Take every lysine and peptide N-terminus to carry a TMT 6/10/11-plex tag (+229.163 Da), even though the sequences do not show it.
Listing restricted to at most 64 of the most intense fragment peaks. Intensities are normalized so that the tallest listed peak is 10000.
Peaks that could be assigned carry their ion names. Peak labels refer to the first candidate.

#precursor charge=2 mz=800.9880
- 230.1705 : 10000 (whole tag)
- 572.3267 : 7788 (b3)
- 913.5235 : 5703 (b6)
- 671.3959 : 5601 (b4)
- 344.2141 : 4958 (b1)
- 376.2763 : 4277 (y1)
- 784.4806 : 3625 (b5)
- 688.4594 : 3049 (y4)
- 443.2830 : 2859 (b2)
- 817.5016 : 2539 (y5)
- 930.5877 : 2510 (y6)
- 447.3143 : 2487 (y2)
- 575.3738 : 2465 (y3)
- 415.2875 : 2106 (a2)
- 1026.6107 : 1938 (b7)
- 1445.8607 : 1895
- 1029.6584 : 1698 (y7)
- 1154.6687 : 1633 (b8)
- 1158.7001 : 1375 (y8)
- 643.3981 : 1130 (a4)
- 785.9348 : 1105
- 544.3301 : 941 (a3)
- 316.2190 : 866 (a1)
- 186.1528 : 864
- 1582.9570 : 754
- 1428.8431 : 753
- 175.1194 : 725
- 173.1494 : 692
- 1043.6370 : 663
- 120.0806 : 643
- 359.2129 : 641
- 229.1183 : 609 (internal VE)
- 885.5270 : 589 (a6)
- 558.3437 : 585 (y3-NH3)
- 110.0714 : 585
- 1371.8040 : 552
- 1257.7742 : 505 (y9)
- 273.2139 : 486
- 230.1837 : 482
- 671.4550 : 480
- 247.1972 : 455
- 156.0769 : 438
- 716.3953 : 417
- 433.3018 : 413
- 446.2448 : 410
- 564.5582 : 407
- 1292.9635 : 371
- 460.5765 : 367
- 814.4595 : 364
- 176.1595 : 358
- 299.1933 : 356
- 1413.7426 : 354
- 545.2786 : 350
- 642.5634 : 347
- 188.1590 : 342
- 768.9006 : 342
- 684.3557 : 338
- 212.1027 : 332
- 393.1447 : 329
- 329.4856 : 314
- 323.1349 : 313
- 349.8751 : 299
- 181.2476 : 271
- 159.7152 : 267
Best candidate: NVEVIELQAK
Reliability: high, 99%
Precursor error: +0.8 ppm
Matched intensity: 78%
Backbone bonds with an ion: 9 of 9
Source protein: AP-3 complex subunit beta-1 (AP3B1, Q7YRF1)
Protein's organism: Canis lupus
Measured neutral mass: 1599.961 Da

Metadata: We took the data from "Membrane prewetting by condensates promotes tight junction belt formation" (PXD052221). The sample material stems from Canis lupus familiaris. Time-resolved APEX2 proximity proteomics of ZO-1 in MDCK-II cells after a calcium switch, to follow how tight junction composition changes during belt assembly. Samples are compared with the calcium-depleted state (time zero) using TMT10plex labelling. Enzymatic digestion was performed using trypsin. Source instrument: Orbitrap Fusion Lumos.